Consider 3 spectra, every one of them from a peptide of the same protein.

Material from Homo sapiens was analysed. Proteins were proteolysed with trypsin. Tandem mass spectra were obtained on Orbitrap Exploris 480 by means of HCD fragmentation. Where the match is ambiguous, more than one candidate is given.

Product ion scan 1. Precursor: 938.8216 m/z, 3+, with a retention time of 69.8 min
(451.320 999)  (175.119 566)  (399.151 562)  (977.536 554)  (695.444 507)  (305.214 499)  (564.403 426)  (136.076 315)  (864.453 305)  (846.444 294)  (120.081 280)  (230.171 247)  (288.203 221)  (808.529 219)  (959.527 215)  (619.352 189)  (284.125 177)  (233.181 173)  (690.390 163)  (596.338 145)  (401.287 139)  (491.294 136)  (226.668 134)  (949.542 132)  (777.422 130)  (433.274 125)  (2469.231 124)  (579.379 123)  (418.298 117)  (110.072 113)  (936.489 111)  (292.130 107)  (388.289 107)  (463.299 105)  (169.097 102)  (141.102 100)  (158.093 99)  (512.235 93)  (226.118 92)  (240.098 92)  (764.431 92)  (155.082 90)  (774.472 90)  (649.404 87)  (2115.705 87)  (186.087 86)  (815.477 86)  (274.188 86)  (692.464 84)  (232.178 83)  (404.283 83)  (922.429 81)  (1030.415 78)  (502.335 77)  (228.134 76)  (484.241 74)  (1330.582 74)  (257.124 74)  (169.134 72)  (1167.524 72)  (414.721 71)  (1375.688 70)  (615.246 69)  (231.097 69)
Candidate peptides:
1. (tmtpro)-WQASSLPADDLCTENAIMLK(tmtpro) 99%
Ion assignments:
(451.320 999)(y1)  (175.119 566)(unassigned)  (399.151 562)(internal-PADD)  (977.536 554)(b6)  (695.444 507)(y3)  (305.214 499)(intact tag)  (564.403 426)(y2)  (136.076 315)(unassigned)  (864.453 305)(b5)  (846.444 294)(b5-H2O)  (120.081 280)(unassigned)  (230.171 247)(unassigned)  (288.203 221)(unassigned)  (808.529 219)(y4)  (959.527 215)(b6-H2O)  (619.352 189)(b2)  (284.125 177)(internal-PAD)  (233.181 173)(unassigned)  (690.390 163)(b3)  (596.338 145)(unassigned)  (401.287 139)(unassigned)  (491.294 136)(b1)  (226.668 134)(unassigned)  (949.542 132)(a6)  (777.422 130)(b4)  (433.274 125)(unassigned)  (2469.231 124)(unassigned)  (579.379 123)(unassigned)  (418.298 117)(unassigned)  (110.072 113)(unassigned)  (936.489 111)(unassigned)  (292.130 107)(unassigned)  (388.289 107)(unassigned)  (463.299 105)(a1)  (169.097 102)(unassigned)  (141.102 100)(unassigned)  (158.093 99)(unassigned)  (512.235 93)(internal-PADDL)  (226.118 92)(unassigned)  (240.098 92)(unassigned)  (764.431 92)(unassigned)  (155.082 90)(unassigned)  (774.472 90)(unassigned)  (649.404 87)(unassigned)  (2115.705 87)(unassigned)  (186.087 86)(unassigned)  (815.477 86)(unassigned)  (274.188 86)(unassigned)  (692.464 84)(unassigned)  (232.178 83)(unassigned)  (404.283 83)(unassigned)  (922.429 81)(unassigned)  (1030.415 78)(unassigned)  (502.335 77)(unassigned)  (228.134 76)(unassigned)  (484.241 74)(unassigned)  (1330.582 74)(unassigned)  (257.124 74)(unassigned)  (169.134 72)(unassigned)  (1167.524 72)(unassigned)  (414.721 71)(unassigned)  (1375.688 70)(b10)  (615.246 69)(internal-PADDLC)  (231.097 69)(unassigned)

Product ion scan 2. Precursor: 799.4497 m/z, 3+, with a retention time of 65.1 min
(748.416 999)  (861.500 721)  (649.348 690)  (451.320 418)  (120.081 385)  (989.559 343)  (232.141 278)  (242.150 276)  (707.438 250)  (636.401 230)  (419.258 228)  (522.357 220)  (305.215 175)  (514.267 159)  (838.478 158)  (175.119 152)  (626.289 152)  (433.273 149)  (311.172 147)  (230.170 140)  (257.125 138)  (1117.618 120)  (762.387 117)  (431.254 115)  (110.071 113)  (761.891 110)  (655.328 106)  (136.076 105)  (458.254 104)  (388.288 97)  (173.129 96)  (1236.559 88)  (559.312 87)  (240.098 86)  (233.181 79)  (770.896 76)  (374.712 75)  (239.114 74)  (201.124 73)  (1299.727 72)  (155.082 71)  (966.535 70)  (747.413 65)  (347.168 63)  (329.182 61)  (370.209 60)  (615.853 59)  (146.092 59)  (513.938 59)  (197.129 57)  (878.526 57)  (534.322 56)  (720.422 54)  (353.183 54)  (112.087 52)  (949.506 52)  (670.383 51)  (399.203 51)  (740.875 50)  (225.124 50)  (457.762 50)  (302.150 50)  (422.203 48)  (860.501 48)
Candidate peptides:
1. (tmtpro)-QTDVLQQLSIQMANAK(tmtpro) 99%
Ion assignments:
(748.416 999)(b4)  (861.500 721)(b5)  (649.348 690)(b3)  (451.320 418)(y1)  (120.081 385)(unassigned)  (989.559 343)(b6)  (232.141 278)(unassigned)  (242.150 276)(internal-LQ)  (707.438 250)(y4)  (636.401 230)(y3)  (419.258 228)(unassigned)  (522.357 220)(y2)  (305.215 175)(intact tag)  (514.267 159)(unassigned)  (838.478 158)(y5)  (175.119 152)(unassigned)  (626.289 152)(unassigned)  (433.273 149)(b1)  (311.172 147)(internal-QLS-H2O)  (230.170 140)(unassigned)  (257.125 138)(internal-QQ)  (1117.618 120)(b7)  (762.387 117)(unassigned)  (431.254 115)(unassigned)  (110.071 113)(unassigned)  (761.891 110)(unassigned)  (655.328 106)(unassigned)  (136.076 105)(unassigned)  (458.254 104)(unassigned)  (388.288 97)(unassigned)  (173.129 96)(internal-LS-CO)  (1236.559 88)(unassigned)  (559.312 87)(unassigned)  (240.098 86)(unassigned)  (233.181 79)(unassigned)  (770.896 76)(unassigned)  (374.712 75)(unassigned)  (239.114 74)(unassigned)  (201.124 73)(internal-LS)  (1299.727 72)(b9-H2O)  (155.082 71)(unassigned)  (966.535 70)(y6)  (747.413 65)(unassigned)  (347.168 63)(unassigned)  (329.182 61)(internal-QLS)  (370.209 60)(internal-LQQ)  (615.853 59)(unassigned)  (146.092 59)(unassigned)  (513.938 59)(unassigned)  (197.129 57)(unassigned)  (878.526 57)(unassigned)  (534.322 56)(b2)  (720.422 54)(a4)  (353.183 54)(unassigned)  (112.087 52)(unassigned)  (949.506 52)(y6-NH3)  (670.383 51)(unassigned)  (399.203 51)(unassigned)  (740.875 50)(unassigned)  (225.124 50)(unassigned)  (457.762 50)(unassigned)  (302.150 50)(unassigned)  (422.203 48)(unassigned)  (860.501 48)(unassigned)

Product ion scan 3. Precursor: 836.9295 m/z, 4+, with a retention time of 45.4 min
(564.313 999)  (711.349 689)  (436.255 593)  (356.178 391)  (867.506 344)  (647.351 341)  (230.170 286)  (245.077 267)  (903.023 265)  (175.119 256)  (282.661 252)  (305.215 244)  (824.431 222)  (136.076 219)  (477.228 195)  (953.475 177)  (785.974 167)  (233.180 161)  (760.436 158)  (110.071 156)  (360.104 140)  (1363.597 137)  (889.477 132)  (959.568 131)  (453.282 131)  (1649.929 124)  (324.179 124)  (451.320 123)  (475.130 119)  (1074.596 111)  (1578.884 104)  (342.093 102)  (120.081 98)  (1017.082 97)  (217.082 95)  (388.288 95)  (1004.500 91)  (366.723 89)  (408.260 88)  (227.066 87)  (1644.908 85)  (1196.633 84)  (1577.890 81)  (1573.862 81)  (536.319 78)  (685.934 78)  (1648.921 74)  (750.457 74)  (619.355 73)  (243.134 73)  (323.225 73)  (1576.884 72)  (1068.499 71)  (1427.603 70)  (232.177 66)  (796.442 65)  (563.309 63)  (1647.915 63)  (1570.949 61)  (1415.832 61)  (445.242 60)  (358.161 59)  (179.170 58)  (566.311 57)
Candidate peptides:
1. (tmtpro)-MQM(ox)LEDEDDLAYAETEK(tmtpro)K(tmtpro)TR 99%
Ion assignments:
(564.313 999)(b2)  (711.349 689)(b3)  (436.255 593)(b1)  (356.178 391)(unassigned)  (867.506 344)(y9(2+))  (647.351 341)(b3-CH4SO)  (230.170 286)(unassigned)  (245.077 267)(internal-ED)  (903.023 265)(y10(2+))  (175.119 256)(y1)  (282.661 252)(unassigned)  (305.215 244)(intact tag)  (824.431 222)(b4)  (136.076 219)(Imm-Y)  (477.228 195)(unassigned)  (953.475 177)(b5)  (785.974 167)(y8(2+))  (233.180 161)(unassigned)  (760.436 158)(b4-CH4SO)  (110.071 156)(unassigned)  (360.104 140)(internal-DED)  (1363.597 137)(b9-CH4SO)  (889.477 132)(b5-CH4SO)  (959.568 131)(y11(2+))  (453.282 131)(unassigned)  (1649.929 124)(unassigned)  (324.179 124)(unassigned)  (451.320 123)(unassigned)  (475.130 119)(internal-DEDD)  (1074.596 111)(y13(2+))  (1578.884 104)(unassigned)  (342.093 102)(internal-DED-H2O)  (120.081 98)(unassigned)  (1017.082 97)(y12(2+))  (217.082 95)(internal-ED-CO)  (388.288 95)(unassigned)  (1004.500 91)(b6-CH4SO)  (366.723 89)(unassigned)  (408.260 88)(a1)  (227.066 87)(internal-ED-H2O)  (1644.908 85)(unassigned)  (1196.633 84)(y15(2+))  (1577.890 81)(unassigned)  (1573.862 81)(unassigned)  (536.319 78)(a2)  (685.934 78)(y6(2+))  (1648.921 74)(unassigned)  (750.457 74)(y7(2+))  (619.355 73)(unassigned)  (243.134 73)(internal-LE)  (323.225 73)(unassigned)  (1576.884 72)(unassigned)  (1068.499 71)(b6)  (1427.603 70)(b9)  (232.177 66)(unassigned)  (796.442 65)(a4)  (563.309 63)(unassigned)  (1647.915 63)(unassigned)  (1570.949 61)(y8)  (1415.832 61)(unassigned)  (445.242 60)(unassigned)  (358.161 59)(internal-LED)  (179.170 58)(unassigned)  (566.311 57)(unassigned)

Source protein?
Cytoplasmic dynein 1 heavy chain 1 (DYNC1H1, Q14204).